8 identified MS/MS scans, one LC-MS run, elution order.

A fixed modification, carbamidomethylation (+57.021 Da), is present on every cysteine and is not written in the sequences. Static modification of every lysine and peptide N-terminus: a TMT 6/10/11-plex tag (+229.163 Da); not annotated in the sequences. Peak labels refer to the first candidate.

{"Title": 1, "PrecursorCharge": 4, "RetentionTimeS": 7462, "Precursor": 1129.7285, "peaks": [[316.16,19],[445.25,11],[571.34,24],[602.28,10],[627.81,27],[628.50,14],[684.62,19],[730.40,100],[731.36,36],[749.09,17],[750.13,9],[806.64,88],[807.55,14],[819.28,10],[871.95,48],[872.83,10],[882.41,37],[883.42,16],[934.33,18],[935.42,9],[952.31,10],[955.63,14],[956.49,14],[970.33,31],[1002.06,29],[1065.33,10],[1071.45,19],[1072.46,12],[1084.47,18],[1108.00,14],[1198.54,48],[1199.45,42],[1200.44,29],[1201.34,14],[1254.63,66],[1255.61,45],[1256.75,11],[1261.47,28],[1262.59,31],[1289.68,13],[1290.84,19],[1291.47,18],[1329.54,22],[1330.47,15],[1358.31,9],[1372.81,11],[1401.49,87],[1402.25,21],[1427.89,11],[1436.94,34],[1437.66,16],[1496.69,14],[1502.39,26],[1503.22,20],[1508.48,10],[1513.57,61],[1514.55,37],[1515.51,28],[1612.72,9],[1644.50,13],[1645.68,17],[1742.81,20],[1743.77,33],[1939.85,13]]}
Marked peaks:
| m/z | ion |
|---|---|
| 730.40 | b5 |
| 806.64 | b13^2 |
| 1254.63 | b10 |
| 1513.57 | y13 |
| 871.95 | b14^2 |
| 1255.61 | b10 M+1 |
| 1514.55 | y13 M+1 |
| 731.36 | b5 M+1 |
| 1436.94 | b24^2 |
| 1200.44 | y10 |
| 627.81 | b10^2 |
| 1502.39 | b25^2 |
| 571.34 | b9^2 |
| 1329.54 | y11 |
| 1742.81 | b14 |
| 1071.45 | y9 |
| 1290.84 | b22^2 |
| 316.16 | y3 |
| 1084.47 | b8 |
| 749.09 | b12^2 |
| 1330.47 | y11 M+1 |
| 1201.34 | y10 M+1 |
| 1496.69 | b12 |
| 955.63 | b7 |
| 1072.46 | y9 M+1 |
| 1427.89 | b24-18^2 |
| 445.25 | y4 |
| 602.28 | b3 |
Interpretation: NEEGAPQEGILEDMPVDPDNEAYEMPSEEGYQDYEPEA
Conf.: good
Other possibilities: none
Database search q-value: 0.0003
Protein's organism: Homo sapiens
Order not fixed by the main ion series: N1-E3, G4-A5, P6-Q7, L11-E12, P15-A22, Y23-E24, P26-S27, G30-Y34, P36-A38

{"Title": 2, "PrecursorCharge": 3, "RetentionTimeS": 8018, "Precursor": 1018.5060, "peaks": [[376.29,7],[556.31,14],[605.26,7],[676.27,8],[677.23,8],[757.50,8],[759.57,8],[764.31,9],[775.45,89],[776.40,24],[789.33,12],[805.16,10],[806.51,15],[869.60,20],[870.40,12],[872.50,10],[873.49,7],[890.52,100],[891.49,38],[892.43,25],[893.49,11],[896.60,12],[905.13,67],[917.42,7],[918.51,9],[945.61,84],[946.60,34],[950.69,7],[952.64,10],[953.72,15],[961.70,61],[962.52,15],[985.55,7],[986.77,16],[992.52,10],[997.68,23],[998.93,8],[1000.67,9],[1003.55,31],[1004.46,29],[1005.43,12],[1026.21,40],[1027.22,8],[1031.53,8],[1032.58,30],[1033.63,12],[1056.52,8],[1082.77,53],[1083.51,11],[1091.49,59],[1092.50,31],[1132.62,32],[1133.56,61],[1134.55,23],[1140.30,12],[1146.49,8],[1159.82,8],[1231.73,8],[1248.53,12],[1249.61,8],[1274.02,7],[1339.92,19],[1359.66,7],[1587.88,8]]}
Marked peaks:
| m/z | ion |
|---|---|
| 890.52 | y6 |
| 775.45 | y5 |
| 905.13 | b14^2 |
| 1133.56 | b8 |
| 961.70 | b15^2 |
| 1082.77 | b17^2 |
| 1026.21 | b16^2 |
| 891.49 | y6 M+1 |
| 1132.62 | y8 |
| 1003.55 | y7 |
| 776.40 | y5 M+1 |
| 1134.55 | b8 M+1 |
| 869.60 | b13^2 |
| 1339.92 | b22^2 |
| 1140.30 | b18^2 |
| 1248.53 | b9 |
| 805.16 | b12^2 |
| 952.64 | b15-18^2 or y15-17^2 |
| 872.50 | y6-18 |
| 992.52 | a7 |
| 764.31 | b4 |
| 1249.61 | b9 M+1 |
| 757.50 | y5-18 |
| 376.29 | y1 |
| 985.55 | y7-18 |
Interpretation: M(ox)SNWQGAIDSCLEALELDPSNTK
Conf.: good
Other possibilities: none
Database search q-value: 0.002
Protein's organism: Homo sapiens
Order not fixed by the main ion series: M1-W4, Q5-I8, S10-L12, P19-T22

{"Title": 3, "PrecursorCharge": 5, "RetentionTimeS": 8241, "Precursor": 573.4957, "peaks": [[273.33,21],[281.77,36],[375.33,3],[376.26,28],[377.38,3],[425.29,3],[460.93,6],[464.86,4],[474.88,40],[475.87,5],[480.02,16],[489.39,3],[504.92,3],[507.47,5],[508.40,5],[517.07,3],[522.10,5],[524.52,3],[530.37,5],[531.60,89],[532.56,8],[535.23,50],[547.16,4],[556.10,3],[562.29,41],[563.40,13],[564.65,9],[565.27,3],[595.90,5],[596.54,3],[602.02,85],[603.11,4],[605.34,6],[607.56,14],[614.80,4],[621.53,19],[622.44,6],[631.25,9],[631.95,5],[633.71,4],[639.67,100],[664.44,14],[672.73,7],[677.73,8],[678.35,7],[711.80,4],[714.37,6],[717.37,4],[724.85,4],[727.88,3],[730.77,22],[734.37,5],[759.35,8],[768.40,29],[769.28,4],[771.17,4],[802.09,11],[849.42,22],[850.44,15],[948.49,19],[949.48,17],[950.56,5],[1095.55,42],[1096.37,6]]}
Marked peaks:
| m/z | ion |
|---|---|
| 639.67 | y15^3 |
| 602.02 | y14^3 |
| 535.23 | y12^3 |
| 562.29 | y2 |
| 474.88 | b6^2 |
| 281.77 | y2^2 |
| 376.26 | y1 |
| 849.42 | b5 |
| 948.49 | b6 |
| 850.44 | b5 M+1 |
| 563.40 | y2 M+1 |
| 802.09 | y12^2 |
| 605.34 | b3 |
| 734.37 | b4 |
| 377.38 | y1 M+1 |
Interpretation: IDFEDVIAEPEGTHSFDGIWK
Conf.: good
Other possibilities: none
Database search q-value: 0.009
Protein's organism: Homo sapiens
Order not fixed by the main ion series: I1-F3, A8-E9, P10-I19

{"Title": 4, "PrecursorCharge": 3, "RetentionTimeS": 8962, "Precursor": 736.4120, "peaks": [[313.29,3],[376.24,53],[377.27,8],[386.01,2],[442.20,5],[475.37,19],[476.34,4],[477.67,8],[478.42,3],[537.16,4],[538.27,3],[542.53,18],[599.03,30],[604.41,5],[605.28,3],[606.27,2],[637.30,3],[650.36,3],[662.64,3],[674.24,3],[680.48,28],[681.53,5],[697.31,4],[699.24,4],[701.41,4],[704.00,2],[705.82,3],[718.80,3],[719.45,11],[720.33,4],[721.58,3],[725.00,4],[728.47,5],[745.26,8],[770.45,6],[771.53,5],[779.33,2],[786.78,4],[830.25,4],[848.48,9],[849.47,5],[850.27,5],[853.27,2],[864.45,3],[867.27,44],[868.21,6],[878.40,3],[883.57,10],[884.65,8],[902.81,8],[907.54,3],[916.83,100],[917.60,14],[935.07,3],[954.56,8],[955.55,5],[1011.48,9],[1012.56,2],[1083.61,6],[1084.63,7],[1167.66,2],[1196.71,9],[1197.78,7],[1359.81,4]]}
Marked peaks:
| m/z | ion |
|---|---|
| 916.83 | b14^2 |
| 376.24 | y1 |
| 867.27 | b13^2 |
| 599.03 | b9^2 |
| 680.48 | b10^2 |
| 475.37 | y2 |
| 542.53 | b8^2 |
| 719.45 | y4 |
| 883.57 | b6 |
| 1196.71 | b9 |
| 848.48 | y5 |
| 1011.48 | y6 |
| 477.67 | b7^2 |
| 377.27 | y1 M+1 |
| 954.56 | b7 |
| 1197.78 | b9 M+1 |
| 770.45 | b5 |
| 1083.61 | b8 |
| 604.41 | y3 |
| 849.47 | y5 M+1 |
| 955.55 | b7 M+1 |
| 701.41 | y4-18 |
| 1359.81 | b10 |
| 476.34 | y2 M+1 |
| 720.33 | y4 M+1 |
| 1012.56 | y6 M+1 |
Interpretation: DLQLALAELYEDEVK
Conf.: firm
Other possibilities: none
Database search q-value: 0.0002
Protein's organism: Homo sapiens
Order not fixed by the main ion series: D1-A5

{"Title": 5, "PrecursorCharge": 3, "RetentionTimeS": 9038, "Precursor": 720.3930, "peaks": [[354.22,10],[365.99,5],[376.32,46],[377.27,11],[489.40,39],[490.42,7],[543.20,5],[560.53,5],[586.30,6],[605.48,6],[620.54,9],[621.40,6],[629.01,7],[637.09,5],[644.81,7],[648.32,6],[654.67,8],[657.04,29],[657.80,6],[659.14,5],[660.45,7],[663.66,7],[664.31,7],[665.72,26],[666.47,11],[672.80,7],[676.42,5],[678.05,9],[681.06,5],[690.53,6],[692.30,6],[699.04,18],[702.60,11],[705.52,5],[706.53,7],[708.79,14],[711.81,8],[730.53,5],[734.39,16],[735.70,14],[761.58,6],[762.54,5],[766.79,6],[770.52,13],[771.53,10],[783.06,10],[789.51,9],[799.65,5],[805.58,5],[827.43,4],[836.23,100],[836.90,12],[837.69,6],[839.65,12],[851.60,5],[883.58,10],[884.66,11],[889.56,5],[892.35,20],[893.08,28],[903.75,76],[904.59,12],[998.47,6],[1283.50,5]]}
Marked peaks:
| m/z | ion |
|---|---|
| 836.23 | b12^2 |
| 376.32 | y1 |
| 489.40 | y2 |
| 657.04 | b9^2 |
| 892.35 | b13^2 |
| 734.39 | y4 |
| 735.70 | y10^2 |
| 770.52 | b11^2 |
| 377.27 | y1 M+1 |
| 883.58 | b13-18^2 |
| 789.51 | b5 |
| 620.54 | y3 or y8-17^2 |
| 629.01 | y8^2 |
| 490.42 | y2 M+1 |
| 690.53 | b4 |
Interpretation: VFDVVNFDM(ox)INMLK
Conf.: firm
Other possibilities: none
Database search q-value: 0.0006
Protein's organism: Homo sapiens
Order not fixed by the main ion series: V1-V4, F7-M9

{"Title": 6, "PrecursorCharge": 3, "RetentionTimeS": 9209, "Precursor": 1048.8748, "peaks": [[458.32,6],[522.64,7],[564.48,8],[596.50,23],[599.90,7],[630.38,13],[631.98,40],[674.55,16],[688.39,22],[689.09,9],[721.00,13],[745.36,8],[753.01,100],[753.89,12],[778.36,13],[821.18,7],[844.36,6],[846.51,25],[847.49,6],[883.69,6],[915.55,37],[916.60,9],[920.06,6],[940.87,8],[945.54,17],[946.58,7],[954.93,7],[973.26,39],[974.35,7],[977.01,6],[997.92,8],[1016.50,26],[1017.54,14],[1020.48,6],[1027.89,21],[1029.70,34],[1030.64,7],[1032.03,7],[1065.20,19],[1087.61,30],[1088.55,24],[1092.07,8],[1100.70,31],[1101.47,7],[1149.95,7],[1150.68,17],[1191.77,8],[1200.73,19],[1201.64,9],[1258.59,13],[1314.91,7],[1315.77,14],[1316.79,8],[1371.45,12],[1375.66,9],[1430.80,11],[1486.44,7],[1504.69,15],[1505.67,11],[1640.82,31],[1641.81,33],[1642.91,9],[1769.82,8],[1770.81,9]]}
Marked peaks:
| m/z | ion |
|---|---|
| 753.01 | b11^2 |
| 631.98 | b9^2 |
| 973.26 | b15^2 |
| 915.55 | b14^2 or b6 |
| 1029.70 | b16^2 |
| 1641.81 | y15 M+1 |
| 1640.82 | y15 |
| 1100.70 | b18^2 |
| 1087.61 | y10 |
| 1016.50 | y9 or a7 |
| 846.51 | y7 |
| 1088.55 | y10 M+1 |
| 596.50 | b8^2 |
| 688.39 | b10^2 |
| 1200.73 | y11 |
| 1065.20 | b17^2 |
| 945.54 | y8 |
| 1504.69 | b11 |
| 1315.77 | y12 |
| 1258.59 | b21^2 |
| 778.36 | b5 |
| 630.38 | y5 |
| 1371.45 | b23^2 |
| 1430.80 | y13 |
| 1505.67 | b11 M+1 |
| 1770.81 | y16 M+1 |
| 1375.66 | b10 |
| 1201.64 | y11 M+1 |
| 1316.79 | y12 M+1 |
| 1191.77 | b20-18^2 or b8 |
| 745.36 | y6 |
| 1769.82 | y16 |
| 821.18 | y15^2 |
| 1149.95 | b19^2 |
| 946.58 | y8 M+1 |
| 1314.91 | b22^2 |
| 458.32 | b6^2 |
| 847.49 | y7 M+1 |
| 844.36 | y22^3 |
| 1020.48 | b16-18^2 |
Interpretation: QGSLYHEM(ox)AIEPLDDIAAVTDILTQR
Conf.: firm
Other possibilities: none
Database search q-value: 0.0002
Protein's organism: Homo sapiens
Order not fixed by the main ion series: Q1-L4, E7-M8, P12-L13, T24-R26

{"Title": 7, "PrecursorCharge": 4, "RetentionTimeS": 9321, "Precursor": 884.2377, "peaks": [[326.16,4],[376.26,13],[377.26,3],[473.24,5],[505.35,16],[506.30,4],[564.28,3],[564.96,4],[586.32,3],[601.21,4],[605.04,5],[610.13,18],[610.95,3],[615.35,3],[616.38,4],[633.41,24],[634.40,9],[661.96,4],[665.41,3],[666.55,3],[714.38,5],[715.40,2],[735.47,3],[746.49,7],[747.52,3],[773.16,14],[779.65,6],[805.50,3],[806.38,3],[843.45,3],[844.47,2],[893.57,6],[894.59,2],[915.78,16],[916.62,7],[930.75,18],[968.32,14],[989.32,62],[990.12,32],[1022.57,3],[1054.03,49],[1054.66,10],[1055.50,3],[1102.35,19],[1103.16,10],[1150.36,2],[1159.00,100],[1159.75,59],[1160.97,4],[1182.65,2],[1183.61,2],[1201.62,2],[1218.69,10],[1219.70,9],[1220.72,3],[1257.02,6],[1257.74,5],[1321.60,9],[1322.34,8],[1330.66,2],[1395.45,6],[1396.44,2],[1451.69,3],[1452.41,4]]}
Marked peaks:
| m/z | ion |
|---|---|
| 1159.00 | b18^2 |
| 989.32 | b15^2 |
| 633.41 | y3 |
| 1102.35 | b17^2 |
| 610.13 | y8^2 |
| 915.78 | b14^2 |
| 505.35 | y2 |
| 376.26 | y1 |
| 1218.69 | y8 |
| 1321.60 | b21^2 |
| 634.40 | y3 M+1 |
| 1219.70 | y8 M+1 |
| 746.49 | y4 |
| 779.65 | y11^2 |
| 893.57 | y5 |
| 506.30 | y2 M+1 |
| 616.38 | y3-17 |
| 586.32 | b3 |
| 747.52 | y4 M+1 |
| 377.26 | y1 M+1 |
| 615.35 | y3-18 |
| 1022.57 | y6 |
| 894.59 | y5 M+1 |
Interpretation: LGWSPKPGGDFGTAFPEIPVEFLQEK
Conf.: good
Other possibilities: none
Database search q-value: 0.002
Protein's organism: Homo sapiens
Order not fixed by the main ion series: L1-W3, S4-A14, P16-E17, P19-V20

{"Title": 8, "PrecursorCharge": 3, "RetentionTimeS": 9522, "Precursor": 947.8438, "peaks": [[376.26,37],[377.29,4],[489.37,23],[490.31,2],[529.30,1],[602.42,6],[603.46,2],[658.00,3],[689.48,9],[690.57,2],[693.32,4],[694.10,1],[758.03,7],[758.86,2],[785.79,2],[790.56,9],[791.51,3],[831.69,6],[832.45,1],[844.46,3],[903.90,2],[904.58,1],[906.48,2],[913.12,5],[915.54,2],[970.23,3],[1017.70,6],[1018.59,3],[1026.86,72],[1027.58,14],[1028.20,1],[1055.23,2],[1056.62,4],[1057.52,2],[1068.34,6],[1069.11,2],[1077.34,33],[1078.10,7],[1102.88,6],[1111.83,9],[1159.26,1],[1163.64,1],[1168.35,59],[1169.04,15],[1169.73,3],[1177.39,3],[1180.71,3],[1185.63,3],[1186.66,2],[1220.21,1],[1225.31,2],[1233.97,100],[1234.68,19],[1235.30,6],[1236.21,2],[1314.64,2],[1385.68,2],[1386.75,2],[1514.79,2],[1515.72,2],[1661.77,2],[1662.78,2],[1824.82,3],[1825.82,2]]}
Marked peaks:
| m/z | ion |
|---|---|
| 1233.97 | b20^2 |
| 1026.86 | b16^2 |
| 1168.35 | b19-18^2 |
| 376.26 | y1 |
| 1077.34 | b17^2 |
| 489.37 | y2 |
| 1169.04 | b19-17^2 |
| 1027.58 | y16^2 |
| 1111.83 | b18-18^2 |
| 790.56 | y5 |
| 689.48 | y4 |
| 758.03 | b12^2 |
| 1017.70 | y7 |
| 831.69 | b13^2 |
| 602.42 | y3 |
| 913.12 | b14^2 |
| 377.29 | y1 M+1 |
| 1056.62 | b8 |
| 693.32 | b11^2 |
| 1177.39 | b19^2 |
| 658.00 | b10^2 |
| 1180.71 | y8 |
| 970.23 | b15^2 |
| 844.46 | b6 |
| 1018.59 | y7 M+1 |
| 791.51 | y5 M+1 |
| 1185.63 | b9 |
| 1824.82 | b14 |
| 1661.77 | b13 |
| 690.57 | y4 M+1 |
| 490.31 | y2 M+1 |
| 1514.79 | b12 |
| 1825.82 | b14 M+1 |
| 1186.66 | b9 M+1 |
| 1515.72 | b12 M+1 |
| 603.46 | y3 M+1 |
| 1057.52 | b8 M+1 |
| 1662.78 | b13 M+1 |
| 1314.64 | b10 |
| 1385.68 | b11 |
| 529.30 | b3 |
Interpretation: DLAEEGVLEEAEFYNITSLIK
Conf.: firm
Other possibilities: none
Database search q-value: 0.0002
Protein's organism: Homo sapiens
Order not fixed by the main ion series: D1-A3, V7-L8

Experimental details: Sample origin: Homo sapiens. Experimental condition: fraction: 2. Digestion was done with trypsin. Tandem mass spectra were obtained on Orbitrap Fusion Lumos by means of CID fragmentation. Fragments were measured at unit resolution, so match them within 0.5 m/z.